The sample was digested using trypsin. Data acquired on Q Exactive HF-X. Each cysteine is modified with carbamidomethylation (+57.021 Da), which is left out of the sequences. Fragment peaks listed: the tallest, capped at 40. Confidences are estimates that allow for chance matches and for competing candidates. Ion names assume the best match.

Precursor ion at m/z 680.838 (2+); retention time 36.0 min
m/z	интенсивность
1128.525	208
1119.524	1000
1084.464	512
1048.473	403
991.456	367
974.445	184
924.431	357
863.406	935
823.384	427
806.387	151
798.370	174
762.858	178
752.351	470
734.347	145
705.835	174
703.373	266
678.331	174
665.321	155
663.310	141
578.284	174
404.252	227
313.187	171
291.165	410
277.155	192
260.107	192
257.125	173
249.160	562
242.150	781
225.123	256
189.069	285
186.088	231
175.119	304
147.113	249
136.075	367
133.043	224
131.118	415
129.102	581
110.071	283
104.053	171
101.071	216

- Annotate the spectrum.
  147.11 = y1 +K; 291.17 = y3 +GS; 404.25 = y4 +I; 703.37 = y7 +GNQ; 863.41 = y8 +C; 991.46 = y9 +Q; 1048.47 = y10 +G; 1119.52 = y11 +A; 242.15 = b2 +IQ; 313.19 = b3 +A; 129.10 = y1-H2O; 974.45 = y9-NH3; 225.12 = b2-NH3; 186.09 = int GQ; 257.13 = int QAG; 101.07 = imm(Q); 133.04 = imm(C(cam))

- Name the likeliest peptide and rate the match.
  IQAGQCGNQIGSK, probability 99%

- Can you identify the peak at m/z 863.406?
  The peak at m/z 863.406 is the ion y8, which here means the last 8 residues (CGNQIGSK), charge 1+.

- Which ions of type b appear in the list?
  b2 and b3.